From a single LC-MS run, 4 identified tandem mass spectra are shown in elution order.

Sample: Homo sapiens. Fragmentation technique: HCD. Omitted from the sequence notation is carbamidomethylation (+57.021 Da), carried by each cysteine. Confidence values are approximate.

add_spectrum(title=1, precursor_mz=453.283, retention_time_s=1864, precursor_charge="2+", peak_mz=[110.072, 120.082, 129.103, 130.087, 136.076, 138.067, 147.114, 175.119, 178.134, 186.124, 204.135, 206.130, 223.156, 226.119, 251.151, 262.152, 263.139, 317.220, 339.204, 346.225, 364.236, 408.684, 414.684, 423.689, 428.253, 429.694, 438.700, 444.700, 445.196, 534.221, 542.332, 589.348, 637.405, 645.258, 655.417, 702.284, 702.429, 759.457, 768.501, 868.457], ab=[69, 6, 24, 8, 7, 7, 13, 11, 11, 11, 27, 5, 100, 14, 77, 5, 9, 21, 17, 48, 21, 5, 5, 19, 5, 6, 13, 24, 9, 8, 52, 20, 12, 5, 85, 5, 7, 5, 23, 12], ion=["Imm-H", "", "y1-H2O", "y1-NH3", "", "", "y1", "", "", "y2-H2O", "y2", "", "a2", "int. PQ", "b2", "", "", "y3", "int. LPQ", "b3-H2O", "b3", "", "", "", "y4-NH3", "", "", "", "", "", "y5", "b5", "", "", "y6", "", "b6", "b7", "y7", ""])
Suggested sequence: HILPQLGK
Chance of being right: 99%
Molecular formula: C42H72N12O10; Organism: Homo sapiens

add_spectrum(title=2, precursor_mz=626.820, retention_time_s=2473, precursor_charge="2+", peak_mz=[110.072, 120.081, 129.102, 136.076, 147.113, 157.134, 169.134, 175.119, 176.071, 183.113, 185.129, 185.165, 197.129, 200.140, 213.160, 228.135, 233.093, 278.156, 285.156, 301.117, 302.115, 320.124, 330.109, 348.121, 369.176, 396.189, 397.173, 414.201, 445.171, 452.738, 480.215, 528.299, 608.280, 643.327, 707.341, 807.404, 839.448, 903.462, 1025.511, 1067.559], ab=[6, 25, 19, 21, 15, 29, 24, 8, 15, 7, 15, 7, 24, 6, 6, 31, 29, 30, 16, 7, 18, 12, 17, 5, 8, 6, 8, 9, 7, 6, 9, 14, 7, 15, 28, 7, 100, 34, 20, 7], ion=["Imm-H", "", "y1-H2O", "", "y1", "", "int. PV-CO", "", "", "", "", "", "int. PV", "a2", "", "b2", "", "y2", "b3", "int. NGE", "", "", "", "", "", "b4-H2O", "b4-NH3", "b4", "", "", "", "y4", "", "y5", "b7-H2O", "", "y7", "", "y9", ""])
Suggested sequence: LNGEPVDLHMK
Chance of being right: 99%
Molecular formula: C54H89N15O17S; Organism: Homo sapiens

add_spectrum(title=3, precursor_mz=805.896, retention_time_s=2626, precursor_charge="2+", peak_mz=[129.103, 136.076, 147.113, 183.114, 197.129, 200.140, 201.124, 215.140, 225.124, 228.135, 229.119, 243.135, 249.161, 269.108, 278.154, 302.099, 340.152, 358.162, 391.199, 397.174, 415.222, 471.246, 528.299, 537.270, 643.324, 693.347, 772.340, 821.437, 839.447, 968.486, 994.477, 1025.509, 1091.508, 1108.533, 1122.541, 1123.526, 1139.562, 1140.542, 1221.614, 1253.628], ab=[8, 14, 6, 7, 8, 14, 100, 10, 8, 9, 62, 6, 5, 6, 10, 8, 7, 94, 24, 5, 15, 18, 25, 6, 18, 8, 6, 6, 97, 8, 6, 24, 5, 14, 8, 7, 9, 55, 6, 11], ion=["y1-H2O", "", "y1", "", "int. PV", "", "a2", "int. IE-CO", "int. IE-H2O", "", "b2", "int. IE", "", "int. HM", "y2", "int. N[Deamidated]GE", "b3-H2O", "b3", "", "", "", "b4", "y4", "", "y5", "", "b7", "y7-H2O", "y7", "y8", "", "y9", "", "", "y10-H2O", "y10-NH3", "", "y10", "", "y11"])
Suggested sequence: DIELN[Deamidated]GEPVDLHMK
Chance of being right: 99%
Molecular formula: C69H111N17O25S; Organism: Homo sapiens

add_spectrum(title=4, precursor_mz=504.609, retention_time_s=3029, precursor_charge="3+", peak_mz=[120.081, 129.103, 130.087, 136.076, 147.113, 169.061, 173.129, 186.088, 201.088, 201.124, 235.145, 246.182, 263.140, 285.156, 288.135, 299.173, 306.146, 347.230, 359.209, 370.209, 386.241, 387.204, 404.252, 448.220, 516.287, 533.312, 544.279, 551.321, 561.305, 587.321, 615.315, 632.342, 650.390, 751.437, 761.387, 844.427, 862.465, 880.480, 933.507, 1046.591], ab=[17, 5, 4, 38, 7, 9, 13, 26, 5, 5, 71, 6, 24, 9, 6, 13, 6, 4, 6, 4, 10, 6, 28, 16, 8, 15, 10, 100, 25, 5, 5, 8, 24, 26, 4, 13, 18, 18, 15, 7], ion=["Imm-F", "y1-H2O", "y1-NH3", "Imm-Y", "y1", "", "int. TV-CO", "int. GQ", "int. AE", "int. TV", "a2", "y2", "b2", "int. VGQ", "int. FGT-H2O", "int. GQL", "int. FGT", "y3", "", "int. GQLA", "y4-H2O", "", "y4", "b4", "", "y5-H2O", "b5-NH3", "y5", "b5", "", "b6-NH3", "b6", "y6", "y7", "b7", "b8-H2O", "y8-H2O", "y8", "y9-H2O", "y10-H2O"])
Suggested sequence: YVGQLAETVFGTVK
Chance of being right: 99%
Molecular formula: C70H110N16O21; Organism: Homo sapiens